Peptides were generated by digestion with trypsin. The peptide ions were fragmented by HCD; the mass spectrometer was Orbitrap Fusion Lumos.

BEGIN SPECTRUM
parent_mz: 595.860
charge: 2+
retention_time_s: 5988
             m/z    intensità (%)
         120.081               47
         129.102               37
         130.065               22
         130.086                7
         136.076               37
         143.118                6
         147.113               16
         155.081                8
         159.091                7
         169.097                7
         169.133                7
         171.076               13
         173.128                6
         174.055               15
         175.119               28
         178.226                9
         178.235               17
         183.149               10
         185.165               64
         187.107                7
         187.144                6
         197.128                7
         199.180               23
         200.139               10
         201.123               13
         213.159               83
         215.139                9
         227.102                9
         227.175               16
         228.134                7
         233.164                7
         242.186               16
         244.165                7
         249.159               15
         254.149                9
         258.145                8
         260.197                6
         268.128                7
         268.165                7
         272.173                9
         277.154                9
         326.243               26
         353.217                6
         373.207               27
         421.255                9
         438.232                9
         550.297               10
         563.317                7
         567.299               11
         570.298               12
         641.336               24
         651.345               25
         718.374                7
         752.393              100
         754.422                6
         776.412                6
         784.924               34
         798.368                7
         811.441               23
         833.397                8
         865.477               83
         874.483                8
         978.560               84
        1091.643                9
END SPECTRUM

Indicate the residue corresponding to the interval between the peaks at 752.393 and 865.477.
The gap amounts to 113.084; the matching residue is leucine or isoleucine (L/I) at residue mass 113.084.

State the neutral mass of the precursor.
1189.705 Da, i.e. (m/z − 1.00728) × 2.

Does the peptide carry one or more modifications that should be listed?
No, nothing to report.

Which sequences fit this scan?
VLLLTTEVFR - 0.99

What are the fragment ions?
752.393 y6+, 978.560 y8+, 865.477 y7+, 213.159 b2+, 185.165 a2+, 120.081 imm(F), 175.119 y1+, 326.243 b3+, 651.345 y5+, 199.180 int(LL-CO), 227.175 int(LL), 550.297 y4+, 215.139 int(LT), 421.255 y3+, 1091.643 y9+, 197.128 int(LT-H2O), 187.144 int(LT-CO)

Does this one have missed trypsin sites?
None.

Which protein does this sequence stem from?
Angiopoietin-related protein 5 (ANGPTL5, Q86XS5), residues 123 to 132.

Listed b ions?
b2 and b3.